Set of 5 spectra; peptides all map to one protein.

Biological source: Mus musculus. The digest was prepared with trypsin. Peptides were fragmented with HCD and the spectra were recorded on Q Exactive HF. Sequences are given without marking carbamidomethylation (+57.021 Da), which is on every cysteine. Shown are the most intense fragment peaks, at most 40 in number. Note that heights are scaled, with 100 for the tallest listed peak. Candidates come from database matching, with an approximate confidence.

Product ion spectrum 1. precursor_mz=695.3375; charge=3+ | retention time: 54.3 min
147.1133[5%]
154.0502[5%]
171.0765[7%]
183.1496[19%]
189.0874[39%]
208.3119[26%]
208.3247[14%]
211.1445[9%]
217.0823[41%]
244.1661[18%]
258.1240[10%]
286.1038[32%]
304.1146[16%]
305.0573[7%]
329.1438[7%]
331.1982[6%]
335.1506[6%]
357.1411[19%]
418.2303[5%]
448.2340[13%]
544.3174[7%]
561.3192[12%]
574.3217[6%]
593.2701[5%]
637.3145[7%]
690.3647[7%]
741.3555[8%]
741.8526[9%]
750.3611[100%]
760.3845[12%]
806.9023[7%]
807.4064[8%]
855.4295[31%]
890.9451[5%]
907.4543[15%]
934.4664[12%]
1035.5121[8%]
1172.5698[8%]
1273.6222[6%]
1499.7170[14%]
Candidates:
- SESAPLPETHQFGEGVSSPK (confidence 99%)
What each peak is:
147.1133[5%] y1
154.0502[5%] none
171.0765[7%] none
183.1496[19%] PL-28 internal
189.0874[39%] a2
208.3119[26%] none
208.3247[14%] none
211.1445[9%] PL internal
217.0823[41%] b2
244.1661[18%] y2
258.1240[10%] none
286.1038[32%] b3-18
304.1146[16%] b3
305.0573[7%] none
329.1438[7%] none
331.1982[6%] y3
335.1506[6%] none
357.1411[19%] b4-18
418.2303[5%] y4
448.2340[13%] none
544.3174[7%] none
561.3192[12%] none
574.3217[6%] y6
593.2701[5%] PETHQ internal
637.3145[7%] y12^2
690.3647[7%] none
741.3555[8%] y14-18^2
741.8526[9%] y14-17^2
750.3611[100%] y14^2
760.3845[12%] y8
806.9023[7%] y15^2
807.4064[8%] y15^2 13C
855.4295[31%] y16^2
890.9451[5%] y17^2
907.4543[15%] y9
934.4664[12%] y18^2
1035.5121[8%] y10
1172.5698[8%] y11
1273.6222[6%] y12
1499.7170[14%] y14

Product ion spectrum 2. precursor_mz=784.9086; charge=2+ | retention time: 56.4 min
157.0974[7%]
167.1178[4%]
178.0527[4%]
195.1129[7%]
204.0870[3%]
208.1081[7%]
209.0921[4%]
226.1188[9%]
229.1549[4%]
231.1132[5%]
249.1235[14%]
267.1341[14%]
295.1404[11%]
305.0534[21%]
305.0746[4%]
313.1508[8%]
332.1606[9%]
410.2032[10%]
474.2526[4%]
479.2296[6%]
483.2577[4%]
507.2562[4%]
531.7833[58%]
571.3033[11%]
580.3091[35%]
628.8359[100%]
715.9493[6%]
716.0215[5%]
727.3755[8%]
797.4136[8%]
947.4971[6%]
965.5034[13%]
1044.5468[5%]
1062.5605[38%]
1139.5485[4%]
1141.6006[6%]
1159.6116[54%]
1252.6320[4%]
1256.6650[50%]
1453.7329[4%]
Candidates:
- SPQPPPPAPARDELP (confidence 99%)
What each peak is:
157.0974[7%] a2
167.1178[4%] PP-28 internal
178.0527[4%] none
195.1129[7%] PP internal
204.0870[3%] none
208.1081[7%] none
209.0921[4%] none
226.1188[9%] PQ internal
229.1549[4%] y2
231.1132[5%] none
249.1235[14%] none
267.1341[14%] none
295.1404[11%] b3-18
305.0534[21%] none
305.0746[4%] none
313.1508[8%] b3
332.1606[9%] none
410.2032[10%] b4
474.2526[4%] y9-18^2
479.2296[6%] none
483.2577[4%] y9^2
507.2562[4%] b5
531.7833[58%] y10^2
571.3033[11%] y11-18^2
580.3091[35%] y11^2
628.8359[100%] y12^2
715.9493[6%] none
716.0215[5%] none
727.3755[8%] b14^2
797.4136[8%] y7
947.4971[6%] y9-18
965.5034[13%] y9
1044.5468[5%] y10-18
1062.5605[38%] y10
1139.5485[4%] none
1141.6006[6%] y11-18
1159.6116[54%] y11
1252.6320[4%] none
1256.6650[50%] y12
1453.7329[4%] b14

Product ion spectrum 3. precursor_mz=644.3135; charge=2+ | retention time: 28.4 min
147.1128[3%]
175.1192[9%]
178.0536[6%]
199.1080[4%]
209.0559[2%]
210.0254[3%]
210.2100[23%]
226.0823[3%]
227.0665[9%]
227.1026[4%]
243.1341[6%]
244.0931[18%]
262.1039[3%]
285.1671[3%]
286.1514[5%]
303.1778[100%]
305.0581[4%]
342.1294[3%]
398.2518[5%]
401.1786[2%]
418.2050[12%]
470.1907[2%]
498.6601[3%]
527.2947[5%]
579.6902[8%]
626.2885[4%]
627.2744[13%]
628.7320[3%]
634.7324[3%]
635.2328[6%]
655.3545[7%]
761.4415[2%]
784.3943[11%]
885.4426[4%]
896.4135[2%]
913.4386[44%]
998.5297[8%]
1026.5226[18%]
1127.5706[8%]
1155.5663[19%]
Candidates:
- RLQEQEELEN (confidence 99%)
What each peak is:
147.1128[3%] none
175.1192[9%] none
178.0536[6%] none
199.1080[4%] none
209.0559[2%] none
210.0254[3%] none
210.2100[23%] none
226.0823[3%] none
227.0665[9%] none
227.1026[4%] none
243.1341[6%] none
244.0931[18%] y2-18
262.1039[3%] y2
285.1671[3%] none
286.1514[5%] none
303.1778[100%] none
305.0581[4%] none
342.1294[3%] none
398.2518[5%] b3
401.1786[2%] none
418.2050[12%] none
470.1907[2%] none
498.6601[3%] none
527.2947[5%] b4
579.6902[8%] none
626.2885[4%] none
627.2744[13%] none
628.7320[3%] none
634.7324[3%] none
635.2328[6%] none
655.3545[7%] b5
761.4415[2%] none
784.3943[11%] b6
885.4426[4%] a7
896.4135[2%] b7-17
913.4386[44%] b7
998.5297[8%] a8
1026.5226[18%] b8
1127.5706[8%] a9
1155.5663[19%] b9

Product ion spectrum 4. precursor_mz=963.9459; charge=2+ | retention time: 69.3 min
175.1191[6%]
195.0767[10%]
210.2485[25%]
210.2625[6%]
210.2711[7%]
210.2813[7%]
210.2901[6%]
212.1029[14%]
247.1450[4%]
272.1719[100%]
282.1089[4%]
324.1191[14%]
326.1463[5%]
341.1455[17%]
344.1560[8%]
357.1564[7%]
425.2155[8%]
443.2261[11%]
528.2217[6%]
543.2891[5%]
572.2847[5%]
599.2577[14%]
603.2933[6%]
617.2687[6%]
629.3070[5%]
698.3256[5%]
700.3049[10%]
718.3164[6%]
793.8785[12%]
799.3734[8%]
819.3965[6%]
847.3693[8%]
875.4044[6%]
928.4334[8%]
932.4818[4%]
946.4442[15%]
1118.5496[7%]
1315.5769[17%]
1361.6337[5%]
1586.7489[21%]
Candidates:
- NPEPQDQGELFQ[Deamidated]GVDPR (confidence 98%)
What each peak is:
175.1191[6%] y1
195.0767[10%] b2-17
210.2485[25%] none
210.2625[6%] none
210.2711[7%] none
210.2813[7%] none
210.2901[6%] none
212.1029[14%] b2
247.1450[4%] none
272.1719[100%] y2
282.1089[4%] none
324.1191[14%] b3-17
326.1463[5%] none
341.1455[17%] b3
344.1560[8%] none
357.1564[7%] none
425.2155[8%] none
443.2261[11%] none
528.2217[6%] none
543.2891[5%] y5
572.2847[5%] none
599.2577[14%] none
603.2933[6%] none
617.2687[6%] none
629.3070[5%] none
698.3256[5%] none
700.3049[10%] none
718.3164[6%] none
793.8785[12%] y14^2
799.3734[8%] none
819.3965[6%] y7
847.3693[8%] none
875.4044[6%] none
928.4334[8%] none
932.4818[4%] y8
946.4442[15%] none
1118.5496[7%] y10
1315.5769[17%] none
1361.6337[5%] y12
1586.7489[21%] y14

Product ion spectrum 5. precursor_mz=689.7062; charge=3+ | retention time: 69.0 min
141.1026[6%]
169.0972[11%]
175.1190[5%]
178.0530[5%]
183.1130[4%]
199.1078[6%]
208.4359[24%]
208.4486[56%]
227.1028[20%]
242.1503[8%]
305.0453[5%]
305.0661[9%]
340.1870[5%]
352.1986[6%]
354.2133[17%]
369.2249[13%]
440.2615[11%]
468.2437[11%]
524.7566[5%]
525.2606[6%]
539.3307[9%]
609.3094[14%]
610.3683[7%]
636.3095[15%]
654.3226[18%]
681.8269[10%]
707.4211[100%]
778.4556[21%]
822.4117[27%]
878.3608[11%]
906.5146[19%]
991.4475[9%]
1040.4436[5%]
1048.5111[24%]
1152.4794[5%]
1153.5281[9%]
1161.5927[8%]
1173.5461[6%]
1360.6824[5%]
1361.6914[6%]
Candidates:
- SQTHSLPAPEIQAPAVAPPR (confidence 99%)
What each peak is:
141.1026[6%] PA-28 internal
169.0972[11%] PA internal
175.1190[5%] y1
178.0530[5%] none
183.1130[4%] none
199.1078[6%] PE-28 internal
208.4359[24%] none
208.4486[56%] none
227.1028[20%] PE internal
242.1503[8%] IQ internal
305.0453[5%] none
305.0661[9%] none
340.1870[5%] PEI internal
352.1986[6%] y3-17
354.2133[17%] y7^2
369.2249[13%] y3
440.2615[11%] y4
468.2437[11%] PEIQ internal
524.7566[5%] b10^2
525.2606[6%] b10^2 13C
539.3307[9%] y5
609.3094[14%] none
610.3683[7%] y6
636.3095[15%] b6-18
654.3226[18%] b6
681.8269[10%] none
707.4211[100%] y7
778.4556[21%] y8
822.4117[27%] b8
878.3608[11%] none
906.5146[19%] y9
991.4475[9%] none
1040.4436[5%] none
1048.5111[24%] b10
1152.4794[5%] none
1153.5281[9%] none
1161.5927[8%] b11
1173.5461[6%] none
1360.6824[5%] b13
1361.6914[6%] b13 13C

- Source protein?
  Neurosecretory protein VGF (Vgf, Q0VGU4).

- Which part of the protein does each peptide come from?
  NPEPQDQGELFQGVDPR (65-81), SQTHSLPAPEIQAPAVAPPR (123-142), SESAPLPETHQFGEGVSSPK (239-258), SPQPPPPAPARDELP (509-523), RLQEQEELEN (598-607).

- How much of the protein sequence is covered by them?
  The sequence coverage is 82 of 617 residues, equal to 13%.